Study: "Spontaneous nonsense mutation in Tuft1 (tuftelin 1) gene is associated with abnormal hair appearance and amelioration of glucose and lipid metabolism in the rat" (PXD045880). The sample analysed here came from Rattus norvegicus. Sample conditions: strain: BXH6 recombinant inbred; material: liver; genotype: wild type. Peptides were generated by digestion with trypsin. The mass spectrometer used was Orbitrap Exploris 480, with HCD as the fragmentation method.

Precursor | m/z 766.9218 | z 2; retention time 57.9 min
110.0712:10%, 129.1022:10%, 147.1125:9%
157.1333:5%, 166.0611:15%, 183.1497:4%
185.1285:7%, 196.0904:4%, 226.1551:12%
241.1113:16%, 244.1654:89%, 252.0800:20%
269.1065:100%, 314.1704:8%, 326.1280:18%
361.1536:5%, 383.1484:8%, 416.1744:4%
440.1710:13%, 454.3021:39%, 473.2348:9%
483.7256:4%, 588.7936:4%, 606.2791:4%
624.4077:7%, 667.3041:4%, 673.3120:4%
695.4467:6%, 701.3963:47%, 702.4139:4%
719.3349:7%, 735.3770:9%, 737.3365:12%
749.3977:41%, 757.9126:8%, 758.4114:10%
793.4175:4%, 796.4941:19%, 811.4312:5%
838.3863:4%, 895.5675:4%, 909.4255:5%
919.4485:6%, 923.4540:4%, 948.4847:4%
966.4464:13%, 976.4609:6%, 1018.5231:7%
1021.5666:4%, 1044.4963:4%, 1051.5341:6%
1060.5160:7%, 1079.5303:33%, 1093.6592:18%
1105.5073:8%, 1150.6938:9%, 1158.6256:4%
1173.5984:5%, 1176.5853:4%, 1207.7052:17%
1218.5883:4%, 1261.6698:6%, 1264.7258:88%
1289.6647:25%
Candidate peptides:
1. MHGGGPTVTAGLPLPK - 0.99
PTMs: none
Chemical formula: C68H113N19O19S
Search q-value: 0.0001
Protein match: C-1-tetrahydrofolate synthase, cytoplasmic (Mthfd1, P27653)
Protein positions: 706-721
Order taken from the database: P6-T7
Fragment matches:
147.1125,y1
244.1654,y2
454.3021,y4
624.4077,y6
695.4467,y7
796.4941,y8
895.5675,y9
1093.6592,y11
1207.7052,y13
1264.7258,y14
701.3963,y15^2
269.1065,b2
326.1280,b3
383.1484,b4
440.1710,b5
737.3365,b8
838.3863,b9
909.4255,b10
966.4464,b11
483.7256,b11^2
1079.5303,b12
1176.5853,b13
588.7936,b13^2
1289.6647,b14
129.1022,y1-H2O
226.1551,y2-H2O
719.3349,b8-H2O
241.1113,a2
1051.5341,a12
1261.6698,a14
757.9126,prec-H2O^2
110.0712,immonium H
758.4114,prec-H2O^2+i
Probably co-isolated: TGQEVVFVAEPDNK [z=2] - b4 416.1744, y4 473.2348, y6 673.3120, y8 919.4485, y9 1018.5231